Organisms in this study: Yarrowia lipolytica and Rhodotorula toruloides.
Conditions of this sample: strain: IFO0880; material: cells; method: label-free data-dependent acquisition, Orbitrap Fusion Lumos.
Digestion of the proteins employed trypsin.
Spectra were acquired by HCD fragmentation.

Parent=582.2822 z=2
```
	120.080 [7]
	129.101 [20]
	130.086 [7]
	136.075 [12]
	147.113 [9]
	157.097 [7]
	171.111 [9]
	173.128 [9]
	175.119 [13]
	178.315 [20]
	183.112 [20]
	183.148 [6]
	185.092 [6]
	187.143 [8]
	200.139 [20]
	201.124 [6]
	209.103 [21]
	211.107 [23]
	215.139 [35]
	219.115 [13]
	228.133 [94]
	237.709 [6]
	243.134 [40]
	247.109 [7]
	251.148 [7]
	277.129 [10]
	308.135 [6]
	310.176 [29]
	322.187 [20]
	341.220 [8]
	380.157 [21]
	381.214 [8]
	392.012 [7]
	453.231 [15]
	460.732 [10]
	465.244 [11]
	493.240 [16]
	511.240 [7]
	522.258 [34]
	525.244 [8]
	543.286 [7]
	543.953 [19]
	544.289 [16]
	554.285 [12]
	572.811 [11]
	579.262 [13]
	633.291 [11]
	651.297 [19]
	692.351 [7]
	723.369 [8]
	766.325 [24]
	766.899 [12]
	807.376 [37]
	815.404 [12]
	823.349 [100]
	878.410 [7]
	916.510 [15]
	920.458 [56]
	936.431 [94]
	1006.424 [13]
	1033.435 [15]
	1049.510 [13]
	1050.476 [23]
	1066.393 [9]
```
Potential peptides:
#1 LNLGDEPDYK (prob. 0.99)
Molecular formula: C51H78N12O19; Monoisotopic mass: 1162.5506 Da; Error: -0.7 ppm; Backbone bonds with an ion: 8 of 9; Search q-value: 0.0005; Precursor neutral mass: 1162.550 Da
Annotation: 129.101 = y1-H2O, 130.086 = y1-NH3, 136.075 = Y immonium, 147.113 = y1, 171.111 = internal LG, 200.139 = a2, 211.107 = b2-NH3, 228.133 = b2, 310.176 = y2, 341.220 = b3, 381.214 = b4-NH3, 522.258 = y4, 633.291 = y5-H2O, 651.297 = y5, 766.325 = y6, 823.349 = y7, 936.431 = y8, 1033.435 = y9-NH3, 1050.476 = y9